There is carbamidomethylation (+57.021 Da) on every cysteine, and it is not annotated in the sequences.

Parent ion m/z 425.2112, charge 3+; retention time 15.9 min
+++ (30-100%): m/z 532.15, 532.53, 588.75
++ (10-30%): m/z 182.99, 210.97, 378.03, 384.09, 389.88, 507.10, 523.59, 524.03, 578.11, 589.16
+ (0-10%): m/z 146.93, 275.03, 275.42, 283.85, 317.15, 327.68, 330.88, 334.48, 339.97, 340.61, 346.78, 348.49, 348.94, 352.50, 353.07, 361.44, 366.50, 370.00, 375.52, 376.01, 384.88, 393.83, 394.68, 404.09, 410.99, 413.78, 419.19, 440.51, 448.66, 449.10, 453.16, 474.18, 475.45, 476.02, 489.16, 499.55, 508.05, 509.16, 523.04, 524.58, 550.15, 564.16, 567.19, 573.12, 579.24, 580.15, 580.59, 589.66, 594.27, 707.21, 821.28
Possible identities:
1. PINKNEAEACK (confidence 99%)
Precursor mass error: -1.1 ppm | Intensity explained: 55% | Backbone bonds with an ion: 8 of 10 | Residues the ladder does not order: N3-K4, A9-C10
Identified fragments:
y9++	532.15
y10++	588.75
a2	182.99
y4	507.10
y9-NH3++ or y9-H2O++	523.59
y3	378.03
y5	578.11
b2	210.97
b7++	384.09
y10-NH3++ or y10-H2O++	580.15
b7-NH3++ or b7-H2O++	375.52
prec-H2O+++	419.19
y7	821.28
y4 isotope	508.05
y6	707.21
b4	453.16
y5 isotope	579.24
b10++	564.16
b8++	448.66
y1	146.93
b5	567.19

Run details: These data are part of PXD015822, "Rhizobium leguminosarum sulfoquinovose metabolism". Taxonomy: Rhizobium cf. leguminosarum. Conditions of this sample: material: whole cell lysate; treatment: sulfoquinovose. Cleaved with trypsin. Setup: LTQ Orbitrap Elite, CID. Expect fragment mass errors of up to 0.5 m/z.